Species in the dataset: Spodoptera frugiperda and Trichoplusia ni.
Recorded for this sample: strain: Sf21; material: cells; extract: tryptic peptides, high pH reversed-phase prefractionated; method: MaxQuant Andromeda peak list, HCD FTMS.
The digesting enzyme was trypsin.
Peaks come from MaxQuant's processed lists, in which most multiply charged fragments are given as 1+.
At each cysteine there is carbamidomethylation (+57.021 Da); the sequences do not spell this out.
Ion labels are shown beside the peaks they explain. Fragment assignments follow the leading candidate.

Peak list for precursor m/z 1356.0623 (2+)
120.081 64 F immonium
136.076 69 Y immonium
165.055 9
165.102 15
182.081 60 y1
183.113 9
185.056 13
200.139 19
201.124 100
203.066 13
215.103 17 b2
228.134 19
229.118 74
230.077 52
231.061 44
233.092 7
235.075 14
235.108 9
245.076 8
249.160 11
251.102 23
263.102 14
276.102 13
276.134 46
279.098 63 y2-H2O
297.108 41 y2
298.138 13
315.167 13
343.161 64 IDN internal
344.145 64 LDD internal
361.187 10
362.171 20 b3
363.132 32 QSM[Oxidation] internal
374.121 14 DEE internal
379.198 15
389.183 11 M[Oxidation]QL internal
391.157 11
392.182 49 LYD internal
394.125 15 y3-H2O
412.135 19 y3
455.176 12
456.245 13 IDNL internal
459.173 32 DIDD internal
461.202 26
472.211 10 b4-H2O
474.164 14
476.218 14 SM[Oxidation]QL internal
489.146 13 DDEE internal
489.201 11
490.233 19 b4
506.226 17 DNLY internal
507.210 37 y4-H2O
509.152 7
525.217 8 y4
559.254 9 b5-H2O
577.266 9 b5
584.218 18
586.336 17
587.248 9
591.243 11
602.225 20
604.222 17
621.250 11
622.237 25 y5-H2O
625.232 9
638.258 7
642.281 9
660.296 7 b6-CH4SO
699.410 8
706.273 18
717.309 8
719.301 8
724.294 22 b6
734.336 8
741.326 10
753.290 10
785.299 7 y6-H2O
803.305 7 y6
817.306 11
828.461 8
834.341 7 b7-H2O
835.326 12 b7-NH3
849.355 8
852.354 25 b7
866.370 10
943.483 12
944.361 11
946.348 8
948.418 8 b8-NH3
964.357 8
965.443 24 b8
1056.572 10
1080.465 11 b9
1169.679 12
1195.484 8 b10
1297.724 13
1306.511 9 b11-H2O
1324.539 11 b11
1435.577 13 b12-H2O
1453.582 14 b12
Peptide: VDFQSM[Oxidation]QLDDEEIDNLYDIDDY
Estimated probability: 0.99
Alternative assignments: none in contention
Mods: oxidation on M6
Chemical formula: C116H167N25O48S
Monoisotopic mass: 2710.1116 Da
Precursor mass error: -0.6 ppm
Matched intensity: 51%
Bond coverage: 16 of 21
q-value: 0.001
Order not shown by the fragments: V1-D2, I13-L16, Y17-D18